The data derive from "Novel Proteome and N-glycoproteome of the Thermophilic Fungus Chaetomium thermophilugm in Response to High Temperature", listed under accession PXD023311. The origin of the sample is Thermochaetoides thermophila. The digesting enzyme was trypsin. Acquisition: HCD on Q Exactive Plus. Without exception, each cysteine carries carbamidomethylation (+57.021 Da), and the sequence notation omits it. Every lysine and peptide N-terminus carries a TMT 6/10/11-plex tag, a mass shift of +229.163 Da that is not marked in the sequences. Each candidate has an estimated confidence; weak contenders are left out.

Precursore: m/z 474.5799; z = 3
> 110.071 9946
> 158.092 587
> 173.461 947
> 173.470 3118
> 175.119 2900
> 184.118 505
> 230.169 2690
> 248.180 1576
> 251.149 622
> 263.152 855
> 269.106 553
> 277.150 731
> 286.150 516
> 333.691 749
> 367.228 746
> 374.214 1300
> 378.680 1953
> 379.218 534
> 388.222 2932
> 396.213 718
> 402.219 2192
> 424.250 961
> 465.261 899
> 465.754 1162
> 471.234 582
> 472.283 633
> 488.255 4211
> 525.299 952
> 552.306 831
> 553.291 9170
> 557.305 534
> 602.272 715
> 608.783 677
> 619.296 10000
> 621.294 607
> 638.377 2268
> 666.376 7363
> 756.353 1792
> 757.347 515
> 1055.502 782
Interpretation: HGQ[Deamidated]LHMNAQR 99%
Formula: C56[13C]4H97N20[15N]O17S
Monoisotopic mass: 1420.7197 Da
Error: -1.3 ppm
Species: Chaetomium thermophilum
Order not fixed by the main ion series: A8-Q9
Peak labels: 175.119 [y1] | 374.214 [y3] | 488.255 [y4] | 619.296 [y5] | 756.353 [y6] | 378.680 [y6^2+] | 1055.502 [y9] | 367.228 [b1] | 184.118 [b1^2+] | 424.250 [b2] | 553.291 [b3] | 277.150 [b3^2+] | 666.376 [b4] | 333.691 [b4^2+] | 402.219 [b5^2+] | 158.092 [y1-NH3] | 286.150 [y2-NH3] | 471.234 [y4-NH3] | 602.272 [y5-NH3] | 525.299 [a3] | 638.377 [a4] | 251.149 [int LH] | 269.106 [int HM] | 110.071 [Imm-H] | 230.169 [whole tag]